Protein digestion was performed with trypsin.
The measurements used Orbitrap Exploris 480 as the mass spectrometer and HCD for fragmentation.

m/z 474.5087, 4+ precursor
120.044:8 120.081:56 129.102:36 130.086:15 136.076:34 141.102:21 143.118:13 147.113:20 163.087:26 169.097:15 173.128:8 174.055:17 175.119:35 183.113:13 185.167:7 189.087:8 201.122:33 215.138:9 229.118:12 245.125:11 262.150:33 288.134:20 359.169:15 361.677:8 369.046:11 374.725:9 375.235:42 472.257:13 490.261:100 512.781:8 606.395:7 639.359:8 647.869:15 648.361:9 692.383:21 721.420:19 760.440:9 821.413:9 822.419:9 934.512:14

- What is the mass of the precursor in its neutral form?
  From (m/z − 1.00728) × 4 we get 1894.006 Da.

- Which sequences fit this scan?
  APW(kyn)LEPLRGPNGLDLSR (90%)

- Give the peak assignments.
  141.102 -> a2, 169.097 -> b2, 173.128 -> int LS-CO, 175.119 -> y1, 183.113 -> int LS-H2O, 201.122 -> int LS, 229.118 -> int LD, 245.125 -> y2-NH3, 262.150 -> y2, 288.134 -> int PW(kyn), 359.169 -> b3, 375.235 -> y3, 472.257 -> b4, 490.261 -> y4, 512.781 -> b9 2+, 639.359 -> y12-NH3 2+, 647.869 -> y12 2+

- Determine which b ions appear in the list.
  b2, b3, b4 and b9.